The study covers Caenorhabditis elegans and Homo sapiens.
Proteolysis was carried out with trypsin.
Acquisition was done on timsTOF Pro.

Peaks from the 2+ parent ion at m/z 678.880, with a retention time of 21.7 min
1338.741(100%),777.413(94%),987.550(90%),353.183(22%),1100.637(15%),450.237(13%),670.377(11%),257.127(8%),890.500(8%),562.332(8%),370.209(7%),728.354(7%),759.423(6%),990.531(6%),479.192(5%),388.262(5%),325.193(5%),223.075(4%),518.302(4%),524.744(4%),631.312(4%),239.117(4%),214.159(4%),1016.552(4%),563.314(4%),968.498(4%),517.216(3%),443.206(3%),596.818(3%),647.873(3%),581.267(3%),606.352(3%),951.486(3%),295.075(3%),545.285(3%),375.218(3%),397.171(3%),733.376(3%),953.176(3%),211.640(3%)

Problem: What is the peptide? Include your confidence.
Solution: QQLPLPYEQLK
Certainty: 99%

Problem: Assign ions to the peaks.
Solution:
239.12,b2-18
257.13,b2
353.18,b3-17
370.21,b3
388.26,y3
450.24,b4-17
562.33,b5-18
563.31,b5-17
631.31,int. PYEQL
670.38,parent-17^2+
777.41,y6
890.50,y7
951.49,b8-18
987.55,y8
1100.64,y9

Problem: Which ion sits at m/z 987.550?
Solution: The signal at m/z 987.550 corresponds to y8, namely the last 8 residues (PLPYEQLK), charge 1+.

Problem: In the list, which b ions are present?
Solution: b2 and b3.

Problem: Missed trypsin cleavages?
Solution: No.

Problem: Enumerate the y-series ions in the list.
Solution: y3, y6, y7, y8 and y9.